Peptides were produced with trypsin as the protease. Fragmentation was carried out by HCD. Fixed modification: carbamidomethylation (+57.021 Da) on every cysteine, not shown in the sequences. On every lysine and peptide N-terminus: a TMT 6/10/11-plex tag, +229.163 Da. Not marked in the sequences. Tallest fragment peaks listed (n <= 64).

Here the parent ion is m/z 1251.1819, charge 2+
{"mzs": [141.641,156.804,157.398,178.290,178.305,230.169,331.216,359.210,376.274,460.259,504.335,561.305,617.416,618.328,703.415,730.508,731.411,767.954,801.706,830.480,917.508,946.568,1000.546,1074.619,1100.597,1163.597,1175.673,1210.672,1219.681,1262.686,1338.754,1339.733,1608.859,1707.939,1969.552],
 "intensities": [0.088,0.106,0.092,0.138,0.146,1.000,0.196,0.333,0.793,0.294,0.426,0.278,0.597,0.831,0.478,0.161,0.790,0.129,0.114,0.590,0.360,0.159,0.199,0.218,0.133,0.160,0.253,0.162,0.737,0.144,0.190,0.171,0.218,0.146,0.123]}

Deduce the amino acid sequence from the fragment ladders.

Neutral precursor mass: 2500.349 Da, from m/z 1251.1819 at charge 2+.

y series | from C-terminus | start H2O + H+ (19.018):
y1 376.274: +357.256 = K(+229.16)
y2 504.335: +128.061 = Q
y3 617.416: +113.081 = L/I
y4 730.508: +113.092 = L/I
y6 946.568: +216.060 = a gap that fits D + T, or E + S (order open)
y7 1074.619: +128.051 = Q
y8 1175.673: +101.054 = T
y9 1338.754: +163.081 = Y
The whole peptide (MH+) lies 1162.60 above the last y ion, matching a gap, left open

Series: b; read from: N-terminus; start: a proton (1.007):
b1 359.210: +358.203 = E with the terminal +229.16
b2 460.259: +101.049 = T
b3 561.305: +101.046 = T
b4 618.328: +57.023 = G
b5 731.411: +113.083 = L/I
b6 830.480: +99.069 = V
b7 917.508: +87.028 = S
b9 1163.597: +246.089 = a gap that fits M(+15.99) + V (order open)

These singly charged ions give only part of the sequence: ETTGLVS(246.089 Da)YTQ(216.060 Da)LLQK. L = Leu or Ile.

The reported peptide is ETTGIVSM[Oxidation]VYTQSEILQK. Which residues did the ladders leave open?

246.089 = M[Oxidation]V (calculated 246.104)
216.060 = SE (calculated 216.075)
Peptide mass: 2500.350 Da (calculated).

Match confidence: 0.99
Annotation:
y1	376.274
y2	504.335
y3	617.416
y4	730.508
y6	946.568
y7	1074.619
y8	1175.673
y9	1338.754
b1	359.210
b2	460.259
b3	561.305
b4	618.328
b5	731.411
b6	830.480
b7	917.508
b9	1163.597
b8-CH4SO	1000.546
a1	331.216
a5	703.415
intact tag	230.169